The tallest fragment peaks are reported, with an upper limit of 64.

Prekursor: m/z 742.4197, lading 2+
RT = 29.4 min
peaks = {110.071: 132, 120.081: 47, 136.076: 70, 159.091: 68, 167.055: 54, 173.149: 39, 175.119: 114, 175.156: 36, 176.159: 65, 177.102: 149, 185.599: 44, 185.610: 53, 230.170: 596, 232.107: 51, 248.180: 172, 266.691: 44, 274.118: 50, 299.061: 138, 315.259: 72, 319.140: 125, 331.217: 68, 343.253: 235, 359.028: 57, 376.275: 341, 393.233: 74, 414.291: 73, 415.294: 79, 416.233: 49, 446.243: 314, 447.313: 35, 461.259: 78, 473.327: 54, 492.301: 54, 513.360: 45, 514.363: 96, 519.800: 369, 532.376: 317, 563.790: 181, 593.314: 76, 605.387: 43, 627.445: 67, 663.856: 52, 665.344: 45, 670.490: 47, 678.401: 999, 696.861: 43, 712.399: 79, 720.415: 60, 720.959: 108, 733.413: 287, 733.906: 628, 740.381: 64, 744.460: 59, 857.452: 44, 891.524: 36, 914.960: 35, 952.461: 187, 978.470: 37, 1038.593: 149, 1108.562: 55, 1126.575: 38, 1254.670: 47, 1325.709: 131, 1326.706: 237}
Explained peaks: 733.91: p-NH3²⁺, 230.17: intact tag, 519.80: y6²⁺, 376.28: y1, 532.38: y2, 446.24: b2, 733.41: p-H2O²⁺, 952.46: b6, 1038.59: y6, 514.36: y2-H2O, 593.31: b3, 331.22: b1, 740.38: b4, 744.46: y4, 1108.56: b7, 120.08: F immonium, 891.52: y5
Sequence: (tmt)-TDFFPDRK(tmt) [99%]
Modifications: a TMT 6/10/11-plex tag on the N-terminus and a TMT 6/10/11-plex tag on K8; Error: +0.8 ppm; Intensity explained: 45%; Bonds covered: 6 of 7; Order not fixed by the main ion series: P5-D6

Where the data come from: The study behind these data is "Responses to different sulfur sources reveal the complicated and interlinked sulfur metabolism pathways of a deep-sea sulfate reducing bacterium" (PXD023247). Source organism: Oceanidesulfovibrio marinus. Sample details: run type: fraction series; strain: CS1; material: cells. The protease here was trypsin. Fragment spectra were generated by HCD and measured on Q Exactive Plus.